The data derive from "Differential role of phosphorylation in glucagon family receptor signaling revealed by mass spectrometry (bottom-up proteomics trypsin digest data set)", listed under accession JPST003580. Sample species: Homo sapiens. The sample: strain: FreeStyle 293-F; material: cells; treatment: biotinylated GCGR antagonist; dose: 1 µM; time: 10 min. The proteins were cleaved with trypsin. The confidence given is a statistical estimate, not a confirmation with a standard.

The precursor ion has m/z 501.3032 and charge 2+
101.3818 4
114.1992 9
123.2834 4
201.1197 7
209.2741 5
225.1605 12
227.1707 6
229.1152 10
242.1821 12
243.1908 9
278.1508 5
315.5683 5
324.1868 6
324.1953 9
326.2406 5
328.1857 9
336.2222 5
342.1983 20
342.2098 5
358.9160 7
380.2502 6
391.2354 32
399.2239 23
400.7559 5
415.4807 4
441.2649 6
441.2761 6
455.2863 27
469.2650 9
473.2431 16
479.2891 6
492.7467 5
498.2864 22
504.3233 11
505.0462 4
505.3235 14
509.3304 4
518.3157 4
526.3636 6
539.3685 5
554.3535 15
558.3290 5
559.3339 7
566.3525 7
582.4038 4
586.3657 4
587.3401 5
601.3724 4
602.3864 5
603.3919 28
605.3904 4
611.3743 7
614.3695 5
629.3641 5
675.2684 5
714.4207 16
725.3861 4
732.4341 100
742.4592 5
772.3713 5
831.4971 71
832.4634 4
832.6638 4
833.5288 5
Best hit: [Carbamidomethyl]-IVEVLLMK (prob. 90%)
PTMs: carbamidomethylation on the N-terminus | Molecular formula: C46H84N10O12S | Calculated mass: 1000.5991 Da | Precursor error: -7.2 ppm | Intensity explained: 58% | Backbone bonds with an ion: 6 of 7 | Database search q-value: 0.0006 | Stretches of unproven order: M7-K8
Annotated peaks:
m/z 278.15: y2
m/z 391.24: y3
m/z 504.32: y4
m/z 603.39: y5
m/z 732.43: y6
m/z 831.50: y7
m/z 399.22: b3
m/z 498.29: b4
m/z 611.37: b5
m/z 586.37: y5-NH3
m/z 714.42: y6-H2O
m/z 242.18: a2
m/z 229.12: internal VE
m/z 326.24: internal VLL
m/z 328.19: internal VEV
m/z 342.20: internal EVL
m/z 455.29: internal EVLL